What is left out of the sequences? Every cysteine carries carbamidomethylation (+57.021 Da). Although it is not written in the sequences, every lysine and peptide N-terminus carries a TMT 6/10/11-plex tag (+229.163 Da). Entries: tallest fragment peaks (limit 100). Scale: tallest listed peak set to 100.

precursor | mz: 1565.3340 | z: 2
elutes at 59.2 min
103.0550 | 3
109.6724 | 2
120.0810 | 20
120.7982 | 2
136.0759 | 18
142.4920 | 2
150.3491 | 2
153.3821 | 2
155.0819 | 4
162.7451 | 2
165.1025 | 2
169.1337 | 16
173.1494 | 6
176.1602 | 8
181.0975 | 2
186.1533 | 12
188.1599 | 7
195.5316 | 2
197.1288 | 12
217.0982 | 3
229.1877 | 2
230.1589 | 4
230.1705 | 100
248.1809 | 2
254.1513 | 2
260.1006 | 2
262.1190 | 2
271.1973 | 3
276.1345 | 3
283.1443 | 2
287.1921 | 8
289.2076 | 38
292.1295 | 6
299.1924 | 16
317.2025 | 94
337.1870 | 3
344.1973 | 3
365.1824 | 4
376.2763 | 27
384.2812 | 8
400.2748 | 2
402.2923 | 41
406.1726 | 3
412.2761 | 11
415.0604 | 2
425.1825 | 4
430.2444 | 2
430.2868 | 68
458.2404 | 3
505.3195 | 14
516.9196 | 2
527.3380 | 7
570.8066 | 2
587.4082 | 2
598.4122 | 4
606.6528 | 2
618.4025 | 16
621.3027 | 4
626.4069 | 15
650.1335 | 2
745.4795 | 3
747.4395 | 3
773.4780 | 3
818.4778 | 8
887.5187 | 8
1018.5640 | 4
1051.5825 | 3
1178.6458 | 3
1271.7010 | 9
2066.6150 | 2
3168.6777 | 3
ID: SIPVFNYQLYFQEPGVAEAELEK
Reliability: high
Molecular formula: C141[13C]8H223N29[15N]2O42
Theoretical neutral mass: 3128.6476 Da
Protein match: Bifunctional epoxide hydrolase 2 (Ephx2, P34914)
Position in protein: 375-397
Precursor neutral mass: 3128.653 Da
Residues the ladder does not order: Y7-Q8, L9-E13, P14-V16, A17-E18
Peak labels:
whole tag: 230.1705
b1: 317.2025
b2: 430.2868
a2: 402.2923
a1: 289.2076
y1: 376.2763
imm. F: 120.0810
imm. Y: 136.0759
int(PV-CO): 169.1337
y3: 618.4025
b4: 626.4069
y2: 505.3195
int(PV): 197.1288
b2-H2O: 412.2761
y10: 1271.7010
y5: 818.4778
b6: 887.5187
b3: 527.3380
int(YQ): 292.1295
int(PG): 155.0819
y7: 1018.5640
a4: 598.4122
int(PVFNY): 621.3027
int(FNY): 425.1825
b5: 773.4780
int(PVFN): 458.2404
b8: 1178.6458
int(FQ): 276.1345
a5: 745.4795
int(PVF): 344.1973
int(NYQ): 406.1726
y4: 747.4395
int(PGV): 254.1513
int(FN): 262.1190

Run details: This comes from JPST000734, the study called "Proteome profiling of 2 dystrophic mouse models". Sample source (organism): Mus musculus. The sample was digested using trypsin. Spectra were recorded on Q Exactive using HCD fragmentation.